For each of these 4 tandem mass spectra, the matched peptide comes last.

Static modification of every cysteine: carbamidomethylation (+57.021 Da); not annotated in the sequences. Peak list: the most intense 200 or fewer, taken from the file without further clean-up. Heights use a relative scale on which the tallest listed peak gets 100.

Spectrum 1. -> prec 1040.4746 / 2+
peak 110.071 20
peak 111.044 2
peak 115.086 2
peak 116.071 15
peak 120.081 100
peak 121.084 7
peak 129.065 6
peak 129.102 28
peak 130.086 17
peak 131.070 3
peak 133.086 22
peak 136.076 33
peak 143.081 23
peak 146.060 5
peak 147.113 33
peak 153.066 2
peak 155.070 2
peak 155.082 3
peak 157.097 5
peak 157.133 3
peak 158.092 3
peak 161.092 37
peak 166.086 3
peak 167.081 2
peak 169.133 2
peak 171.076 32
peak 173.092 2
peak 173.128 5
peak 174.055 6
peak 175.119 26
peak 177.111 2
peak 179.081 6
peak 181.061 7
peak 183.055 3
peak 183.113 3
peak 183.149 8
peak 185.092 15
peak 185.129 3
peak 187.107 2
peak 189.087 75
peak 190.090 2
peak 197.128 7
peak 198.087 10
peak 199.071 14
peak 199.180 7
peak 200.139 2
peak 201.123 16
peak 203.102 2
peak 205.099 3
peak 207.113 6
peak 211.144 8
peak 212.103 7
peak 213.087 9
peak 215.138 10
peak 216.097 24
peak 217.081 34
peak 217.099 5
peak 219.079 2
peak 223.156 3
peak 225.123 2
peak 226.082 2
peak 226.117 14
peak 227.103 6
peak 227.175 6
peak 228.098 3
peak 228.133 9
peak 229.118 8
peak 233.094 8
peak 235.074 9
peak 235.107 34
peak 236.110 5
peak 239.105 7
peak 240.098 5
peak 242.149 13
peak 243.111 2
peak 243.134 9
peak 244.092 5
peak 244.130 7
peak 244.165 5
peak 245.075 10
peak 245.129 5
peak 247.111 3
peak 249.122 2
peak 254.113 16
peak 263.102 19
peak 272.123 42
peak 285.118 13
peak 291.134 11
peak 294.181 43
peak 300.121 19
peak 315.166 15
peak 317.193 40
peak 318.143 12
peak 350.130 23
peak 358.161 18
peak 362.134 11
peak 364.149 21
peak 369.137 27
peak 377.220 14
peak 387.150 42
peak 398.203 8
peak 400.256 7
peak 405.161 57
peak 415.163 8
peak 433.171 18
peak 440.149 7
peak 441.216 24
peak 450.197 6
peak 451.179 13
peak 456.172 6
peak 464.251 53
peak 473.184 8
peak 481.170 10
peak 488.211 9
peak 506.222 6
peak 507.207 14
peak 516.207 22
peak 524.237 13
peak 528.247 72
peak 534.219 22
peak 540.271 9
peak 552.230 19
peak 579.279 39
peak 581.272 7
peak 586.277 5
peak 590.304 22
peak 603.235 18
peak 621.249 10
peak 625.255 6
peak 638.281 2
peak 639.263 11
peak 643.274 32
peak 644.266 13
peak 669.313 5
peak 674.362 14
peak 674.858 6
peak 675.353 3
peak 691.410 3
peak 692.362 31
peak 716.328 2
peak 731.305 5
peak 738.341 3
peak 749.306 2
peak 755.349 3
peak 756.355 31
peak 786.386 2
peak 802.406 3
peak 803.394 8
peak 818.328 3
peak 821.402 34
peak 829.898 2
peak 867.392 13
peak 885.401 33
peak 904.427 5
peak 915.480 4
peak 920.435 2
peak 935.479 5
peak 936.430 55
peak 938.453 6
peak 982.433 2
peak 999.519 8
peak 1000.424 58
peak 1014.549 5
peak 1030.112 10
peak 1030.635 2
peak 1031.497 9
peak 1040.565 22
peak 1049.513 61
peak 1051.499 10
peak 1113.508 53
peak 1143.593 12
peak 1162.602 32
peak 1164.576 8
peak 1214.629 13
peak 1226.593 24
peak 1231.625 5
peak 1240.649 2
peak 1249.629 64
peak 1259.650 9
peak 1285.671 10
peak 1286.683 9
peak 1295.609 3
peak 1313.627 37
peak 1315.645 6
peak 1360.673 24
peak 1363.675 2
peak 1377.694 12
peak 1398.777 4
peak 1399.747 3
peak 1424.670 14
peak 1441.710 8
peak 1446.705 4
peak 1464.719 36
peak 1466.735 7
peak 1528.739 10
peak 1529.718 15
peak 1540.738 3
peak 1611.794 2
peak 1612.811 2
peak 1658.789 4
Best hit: STTDFSQSLLDELDSM(ox)FK, almost certain
Elemental formula: C89H138N20O35S
Protein: non-specific protein-tyrosine kinase (LOC118262048, A0A9R0EF42)
Location: 678-695
Neutral mass: 2078.935 Da
Interpreted peaks: 120.081 immonium F, 121.084 immonium F 13C, 129.102 y1-H2O+, 130.086 y1-NH3+, 147.113 y1+, 161.092 a2+, 171.076 b2-H2O+, 173.128 internal-SL-CO, 183.113 internal-SL-H2O, 185.092 internal-TT-H2O, 189.087 b2+, 190.090 b2+ 13C, 198.087 internal-SQ-H2O, 199.071 internal-TD-H2O, 199.180 internal-LL-CO, 201.123 internal-SL, 203.102 internal-TT, 207.113 internal-FS-CO, 215.138 internal-EL-CO, 216.097 internal-SQ, 217.081 internal-TD, 217.099 internal-FS-H2O, 225.123 internal-EL-H2O, 227.175 internal-LL, 229.118 internal-LD, 235.074 internal-SM(ox), 235.107 internal-FS, 236.110 internal-FS 13C, 243.134 internal-EL, 245.075 internal-DE, 263.102 internal-DF, 272.123 b3-H2O+, 294.181 y2+, 358.161 internal-LDE, 364.149 internal-TDF, 377.220 y3-CH4SO+, 387.150 b4-H2O+, 405.161 b4+, 441.216 y3+, 450.197 internal-FSQS, 451.179 internal-TDFS, 464.251 y4-CH4SO+, 473.184 internal-DELD, 524.237 a5+, 528.247 y4+, 534.219 b5-H2O+, 552.230 b5+, 579.279 y5-CH4SO+, 621.249 b6-H2O+, 639.263 b6+, 643.274 y5+, 692.362 y6-CH4SO+, 738.341 y6-H2O+, 749.306 b7-H2O+, 756.355 y6+, 821.402 y7-CH4SO+, 867.392 y7-H2O+, 885.401 y7+, 936.430 y8-CH4SO+, 1000.424 y8+, 1049.513 y9-CH4SO+, 1113.508 y9+, 1162.602 y10-CH4SO+, 1226.593 y10+, 1249.629 y11-CH4SO+, 1295.609 y11-H2O+, 1313.627 y11+, 1377.694 y12-CH4SO+, 1424.670 y12-NH3+, 1464.719 y13-CH4SO+, 1611.794 y14-CH4SO+, 1612.811 y14-CH4SO+ 13C

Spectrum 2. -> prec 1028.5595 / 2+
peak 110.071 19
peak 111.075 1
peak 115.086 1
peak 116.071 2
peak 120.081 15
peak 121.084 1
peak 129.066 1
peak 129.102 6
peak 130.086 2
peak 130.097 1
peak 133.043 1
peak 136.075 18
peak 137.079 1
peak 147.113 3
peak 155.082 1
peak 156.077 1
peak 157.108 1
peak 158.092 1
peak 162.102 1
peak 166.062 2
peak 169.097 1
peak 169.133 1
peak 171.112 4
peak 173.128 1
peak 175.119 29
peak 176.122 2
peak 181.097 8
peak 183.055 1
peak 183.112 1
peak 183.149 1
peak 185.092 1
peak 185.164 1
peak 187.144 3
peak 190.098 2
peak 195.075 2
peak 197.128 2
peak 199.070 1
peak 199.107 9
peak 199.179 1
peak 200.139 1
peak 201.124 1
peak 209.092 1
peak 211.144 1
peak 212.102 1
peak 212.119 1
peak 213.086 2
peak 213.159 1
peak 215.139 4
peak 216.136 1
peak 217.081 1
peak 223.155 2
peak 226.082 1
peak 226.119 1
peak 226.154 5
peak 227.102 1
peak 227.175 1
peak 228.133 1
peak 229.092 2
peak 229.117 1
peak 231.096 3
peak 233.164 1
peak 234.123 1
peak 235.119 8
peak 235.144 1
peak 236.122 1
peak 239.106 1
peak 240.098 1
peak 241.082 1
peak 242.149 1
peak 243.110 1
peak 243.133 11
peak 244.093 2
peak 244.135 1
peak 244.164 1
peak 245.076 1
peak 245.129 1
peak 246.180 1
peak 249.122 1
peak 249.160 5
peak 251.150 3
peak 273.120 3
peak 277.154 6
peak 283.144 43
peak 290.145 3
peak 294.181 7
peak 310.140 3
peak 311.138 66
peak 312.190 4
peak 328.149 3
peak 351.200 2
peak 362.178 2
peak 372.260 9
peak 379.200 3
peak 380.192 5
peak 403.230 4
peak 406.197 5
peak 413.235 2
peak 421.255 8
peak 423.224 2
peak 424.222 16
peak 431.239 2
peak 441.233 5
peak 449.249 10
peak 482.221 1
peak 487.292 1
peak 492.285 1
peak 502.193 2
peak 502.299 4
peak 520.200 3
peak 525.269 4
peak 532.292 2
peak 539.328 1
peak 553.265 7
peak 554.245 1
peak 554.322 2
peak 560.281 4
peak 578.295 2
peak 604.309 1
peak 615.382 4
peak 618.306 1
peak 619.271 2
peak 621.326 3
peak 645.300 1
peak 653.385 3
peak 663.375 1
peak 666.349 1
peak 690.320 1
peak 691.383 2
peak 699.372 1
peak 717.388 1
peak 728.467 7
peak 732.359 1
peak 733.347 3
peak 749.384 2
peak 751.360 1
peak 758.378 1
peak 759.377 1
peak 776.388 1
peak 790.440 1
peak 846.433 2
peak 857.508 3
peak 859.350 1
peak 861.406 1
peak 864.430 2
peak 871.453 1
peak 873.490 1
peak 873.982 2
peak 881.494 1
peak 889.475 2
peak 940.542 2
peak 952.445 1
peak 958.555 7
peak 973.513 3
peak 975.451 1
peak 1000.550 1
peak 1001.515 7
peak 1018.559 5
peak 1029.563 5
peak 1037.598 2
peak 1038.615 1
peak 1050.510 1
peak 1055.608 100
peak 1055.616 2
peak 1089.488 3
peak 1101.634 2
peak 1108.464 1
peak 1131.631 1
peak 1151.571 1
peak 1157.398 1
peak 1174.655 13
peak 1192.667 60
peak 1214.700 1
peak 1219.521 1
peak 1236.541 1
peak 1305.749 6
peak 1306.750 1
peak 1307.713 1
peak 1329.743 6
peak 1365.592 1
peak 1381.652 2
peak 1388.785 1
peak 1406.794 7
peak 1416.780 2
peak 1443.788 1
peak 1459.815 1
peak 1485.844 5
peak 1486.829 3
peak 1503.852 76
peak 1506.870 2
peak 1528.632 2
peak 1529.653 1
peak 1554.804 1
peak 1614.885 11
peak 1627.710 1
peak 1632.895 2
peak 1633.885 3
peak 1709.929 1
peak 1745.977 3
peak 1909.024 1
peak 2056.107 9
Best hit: FYLEPTIHPTEILVIDR, almost certain
Elemental formula: C97H150N22O27
Neutral mass: 2055.104 Da
Interpreted peaks: 110.071 immonium H, 111.075 immonium H 13C, 120.081 immonium F, 121.084 immonium F 13C, 136.075 immonium Y, 137.079 immonium Y 13C, 157.108 y1-H2O+, 158.092 y1-NH3+, 171.112 internal-PT-CO, 175.119 y1+, 176.122 y1+ 13C, 181.097 internal-PT-H2O, 185.164 internal-LV-CO, 187.144 internal-TI-CO, 197.128 internal-TI-H2O, 199.107 internal-PT, 199.179 internal-IL-CO, 201.124 internal-ID-CO, 209.092 internal-EP-H2O, 213.086 internal-TE-H2O, 213.159 internal-LV, 215.139 internal-TI, 223.155 internal-IH-CO, 227.102 internal-EP, 227.175 internal-IL, 229.117 internal-ID, 231.096 internal-TE, 235.119 internal-HP, 236.122 internal-HP 13C, 243.133 internal-LE, 244.135 internal-LE 13C, 249.160 internal-YL-CO, 251.150 internal-IH, 273.120 y2-NH3+, 277.154 internal-YL, 283.144 a2+, 290.145 y2+, 294.181 internal-PTI-H2O, 310.140 internal-EPT-H2O, 311.138 b2+, 312.190 internal-PTI, 328.149 internal-EPT, 403.230 y3+, 406.197 internal-YLE, 424.222 b3+, 441.233 internal-LEPT, 449.249 internal-PTIH, 502.299 y4+, 525.269 a4+, 553.265 b4+, 554.322 internal-PTEIL, 615.382 y5+, 653.385 y11++, 728.467 y6+, 733.347 b6-H2O+, 751.360 b6+, 846.433 b7-H2O+, 857.508 y7+, 873.490 y15++, 940.542 y8-H2O+, 958.555 y8+, 973.513 a8+, 1001.515 b8+, 1037.598 y9-H2O+, 1055.608 y9+, 1174.655 y10-H2O+, 1192.667 y10+, 1305.749 y11+, 1306.750 y11+ 13C, 1388.785 y12-H2O+, 1406.794 y12+, 1485.844 y13-H2O+, 1486.829 y13-NH3+, 1503.852 y13+, 1554.804 b13+, 1614.885 y14-H2O+, 1632.895 y14+, 1633.885 y14+ 13C, 1745.977 y15+, 1909.024 y16+, 2056.107 p+

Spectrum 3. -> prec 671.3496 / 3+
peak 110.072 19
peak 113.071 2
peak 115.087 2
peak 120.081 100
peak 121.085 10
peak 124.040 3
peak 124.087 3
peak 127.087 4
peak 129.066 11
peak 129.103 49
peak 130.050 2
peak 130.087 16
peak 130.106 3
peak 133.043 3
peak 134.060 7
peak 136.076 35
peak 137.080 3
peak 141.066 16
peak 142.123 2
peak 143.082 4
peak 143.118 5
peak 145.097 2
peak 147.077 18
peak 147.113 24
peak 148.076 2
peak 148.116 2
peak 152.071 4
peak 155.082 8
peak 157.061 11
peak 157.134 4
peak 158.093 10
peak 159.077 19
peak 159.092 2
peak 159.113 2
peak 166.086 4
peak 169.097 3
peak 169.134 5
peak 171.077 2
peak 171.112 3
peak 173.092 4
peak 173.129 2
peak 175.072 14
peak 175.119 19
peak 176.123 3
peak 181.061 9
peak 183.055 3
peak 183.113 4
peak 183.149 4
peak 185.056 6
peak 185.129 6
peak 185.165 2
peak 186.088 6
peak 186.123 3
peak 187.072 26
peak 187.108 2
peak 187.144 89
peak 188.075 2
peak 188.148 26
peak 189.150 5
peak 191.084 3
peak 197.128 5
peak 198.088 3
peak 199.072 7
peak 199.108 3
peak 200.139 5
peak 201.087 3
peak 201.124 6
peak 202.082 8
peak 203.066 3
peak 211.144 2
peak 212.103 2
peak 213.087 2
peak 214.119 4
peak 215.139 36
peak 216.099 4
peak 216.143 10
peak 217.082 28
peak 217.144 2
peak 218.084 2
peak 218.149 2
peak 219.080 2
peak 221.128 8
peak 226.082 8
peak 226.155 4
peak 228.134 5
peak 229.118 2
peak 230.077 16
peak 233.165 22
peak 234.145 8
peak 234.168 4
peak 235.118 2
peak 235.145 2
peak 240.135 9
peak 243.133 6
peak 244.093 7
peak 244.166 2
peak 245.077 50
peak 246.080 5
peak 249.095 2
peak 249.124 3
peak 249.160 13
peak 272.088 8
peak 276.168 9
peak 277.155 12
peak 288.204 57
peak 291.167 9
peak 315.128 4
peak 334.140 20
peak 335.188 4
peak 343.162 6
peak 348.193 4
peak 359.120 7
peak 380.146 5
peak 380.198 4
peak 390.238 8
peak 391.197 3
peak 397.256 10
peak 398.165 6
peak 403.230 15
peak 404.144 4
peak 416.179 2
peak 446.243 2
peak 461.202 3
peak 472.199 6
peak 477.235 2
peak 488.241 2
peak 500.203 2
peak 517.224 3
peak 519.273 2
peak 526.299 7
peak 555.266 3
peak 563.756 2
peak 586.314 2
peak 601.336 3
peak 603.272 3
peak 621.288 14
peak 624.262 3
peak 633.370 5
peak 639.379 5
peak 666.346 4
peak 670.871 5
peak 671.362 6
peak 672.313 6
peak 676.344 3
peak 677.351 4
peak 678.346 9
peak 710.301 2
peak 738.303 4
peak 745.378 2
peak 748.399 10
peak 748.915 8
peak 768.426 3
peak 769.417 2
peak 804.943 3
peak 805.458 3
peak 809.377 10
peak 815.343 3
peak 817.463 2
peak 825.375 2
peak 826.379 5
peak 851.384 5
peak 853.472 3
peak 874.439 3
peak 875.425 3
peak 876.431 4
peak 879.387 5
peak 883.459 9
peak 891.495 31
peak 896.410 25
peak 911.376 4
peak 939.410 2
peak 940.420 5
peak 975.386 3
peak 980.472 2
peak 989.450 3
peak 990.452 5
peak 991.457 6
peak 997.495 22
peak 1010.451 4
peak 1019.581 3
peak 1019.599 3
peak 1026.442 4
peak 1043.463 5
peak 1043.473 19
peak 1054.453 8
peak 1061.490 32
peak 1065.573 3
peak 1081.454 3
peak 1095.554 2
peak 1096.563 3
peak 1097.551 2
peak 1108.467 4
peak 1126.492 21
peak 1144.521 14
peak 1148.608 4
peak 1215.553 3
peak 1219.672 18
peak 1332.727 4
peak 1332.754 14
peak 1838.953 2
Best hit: SSDNLYLAEKPKFEVGSK, almost certain
Elemental formula: C90H142N22O30
Neutral mass: 2011.027 Da
Interpreted peaks: 120.081 immonium F, 121.085 immonium F 13C, 129.103 y1-H2O+, 130.087 y1-NH3+, 130.106 y1-H2O+ 13C, 136.076 immonium Y, 137.080 immonium Y 13C, 147.077 a2+, 147.113 y1+, 148.116 y1+ 13C, 157.061 b2-H2O+, 175.072 b2+, 187.108 y4-NH3++, 234.145 y2+, 235.145 y2+ 13C, 272.088 b3-H2O+, 291.167 y3+, 343.162 internal-DNL, 348.193 internal-YLA, 390.238 y4+, 391.197 internal-NLY, 404.144 b4+, 477.235 internal-YLAE, 500.203 b5-NH3+, 517.224 b5+, 519.273 y5+, 601.336 y11-H2O++, 666.346 y6+, 853.472 y15-NH3++, 891.495 y8+, 1019.599 y9+, 1219.672 y11+, 1332.754 y12+

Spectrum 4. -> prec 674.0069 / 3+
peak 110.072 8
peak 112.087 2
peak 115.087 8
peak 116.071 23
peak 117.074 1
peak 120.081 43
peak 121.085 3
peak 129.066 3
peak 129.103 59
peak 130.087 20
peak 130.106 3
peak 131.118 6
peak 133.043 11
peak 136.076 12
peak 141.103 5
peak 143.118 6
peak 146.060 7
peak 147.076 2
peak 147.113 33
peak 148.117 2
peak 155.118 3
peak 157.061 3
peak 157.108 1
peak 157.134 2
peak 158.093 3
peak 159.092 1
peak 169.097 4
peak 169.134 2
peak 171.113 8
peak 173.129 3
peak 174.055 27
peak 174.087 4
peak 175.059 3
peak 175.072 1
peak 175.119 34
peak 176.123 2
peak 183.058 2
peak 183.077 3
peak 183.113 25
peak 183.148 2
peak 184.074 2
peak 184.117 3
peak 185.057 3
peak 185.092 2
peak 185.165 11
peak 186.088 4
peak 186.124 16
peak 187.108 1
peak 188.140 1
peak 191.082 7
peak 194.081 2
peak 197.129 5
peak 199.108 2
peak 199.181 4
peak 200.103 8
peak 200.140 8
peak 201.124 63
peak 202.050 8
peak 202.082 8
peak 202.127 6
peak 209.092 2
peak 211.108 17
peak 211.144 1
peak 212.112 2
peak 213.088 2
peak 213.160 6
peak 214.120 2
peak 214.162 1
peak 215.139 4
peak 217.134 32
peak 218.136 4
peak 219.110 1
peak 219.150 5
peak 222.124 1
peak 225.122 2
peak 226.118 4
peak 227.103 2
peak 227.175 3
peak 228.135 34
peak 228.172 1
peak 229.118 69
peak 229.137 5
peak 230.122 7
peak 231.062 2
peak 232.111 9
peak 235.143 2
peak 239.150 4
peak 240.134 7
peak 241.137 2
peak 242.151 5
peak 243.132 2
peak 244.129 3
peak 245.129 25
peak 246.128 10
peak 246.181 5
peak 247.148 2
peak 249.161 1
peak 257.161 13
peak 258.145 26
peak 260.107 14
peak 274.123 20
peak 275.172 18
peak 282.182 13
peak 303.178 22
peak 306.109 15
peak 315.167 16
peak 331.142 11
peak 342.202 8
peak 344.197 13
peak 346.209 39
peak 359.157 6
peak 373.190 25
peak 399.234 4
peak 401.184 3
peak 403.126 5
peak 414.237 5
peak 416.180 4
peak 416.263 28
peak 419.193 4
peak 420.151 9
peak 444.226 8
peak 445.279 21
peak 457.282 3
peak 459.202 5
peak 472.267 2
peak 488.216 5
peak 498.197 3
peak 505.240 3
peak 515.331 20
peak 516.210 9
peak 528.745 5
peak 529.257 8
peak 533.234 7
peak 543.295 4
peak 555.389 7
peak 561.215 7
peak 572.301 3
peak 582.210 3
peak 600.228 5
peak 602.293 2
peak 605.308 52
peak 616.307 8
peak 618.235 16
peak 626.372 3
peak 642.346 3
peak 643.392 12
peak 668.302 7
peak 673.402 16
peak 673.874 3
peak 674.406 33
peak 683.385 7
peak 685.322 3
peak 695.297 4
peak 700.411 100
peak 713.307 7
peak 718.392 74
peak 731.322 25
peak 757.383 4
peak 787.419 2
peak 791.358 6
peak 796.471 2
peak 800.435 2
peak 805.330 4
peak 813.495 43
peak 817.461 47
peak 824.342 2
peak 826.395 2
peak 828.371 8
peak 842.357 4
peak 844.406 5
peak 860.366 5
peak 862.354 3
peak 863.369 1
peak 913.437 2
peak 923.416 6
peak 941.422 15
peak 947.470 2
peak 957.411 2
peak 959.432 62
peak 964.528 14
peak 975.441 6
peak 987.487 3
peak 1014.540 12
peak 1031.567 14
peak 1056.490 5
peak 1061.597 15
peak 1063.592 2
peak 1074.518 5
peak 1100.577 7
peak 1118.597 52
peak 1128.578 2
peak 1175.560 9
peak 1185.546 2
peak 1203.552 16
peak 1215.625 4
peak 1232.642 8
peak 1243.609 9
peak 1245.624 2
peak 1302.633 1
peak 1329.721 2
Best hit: VELGKDDSDPFVLCVAQK, almost certain
Elemental formula: C88H142N22O30S
Neutral mass: 2018.999 Da
Interpreted peaks: 120.081 immonium F, 121.085 immonium F 13C, 129.103 y1-H2O+, 130.087 y1-NH3+, 130.106 y1-H2O+ 13C, 133.043 immonium C(cam), 147.113 y1+, 148.117 y1+ 13C, 201.124 a2+, 202.127 a2+ 13C, 211.108 b2-H2O+, 212.112 b2-H2O+ 13C, 229.118 b2+, 230.122 b2+ 13C, 257.161 y2-H2O+, 258.145 y2-NH3+, 275.172 y2+, 331.142 internal-CVA, 342.202 b3+, 344.197 internal-PFV, 346.209 y3+, 359.157 internal-KDD, 373.190 internal-VLC, 414.237 internal-LGKD, 416.180 internal-GKDD, 444.226 internal-LCVA, 445.279 y4+, 457.282 internal-PFVL, 459.202 internal-CVAQ, 528.745 b10++, 605.308 y5+, 642.346 b6+, 718.392 y6+, 800.435 y7-NH3+, 817.461 y7+, 826.395 b8-H2O+, 844.406 b8+, 941.422 b9-H2O+, 959.432 b9+, 964.528 y8+, 1056.490 b10+, 1175.560 a11+, 1185.546 b11-H2O+, 1203.552 b11+, 1245.624 y11-H2O+, 1302.633 b12+

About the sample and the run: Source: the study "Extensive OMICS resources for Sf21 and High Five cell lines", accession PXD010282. The study covers Spodoptera frugiperda and Trichoplusia ni. enzyme=trypsin. Peaks come from MaxQuant's processed lists, in which most multiply charged fragments are given as 1+.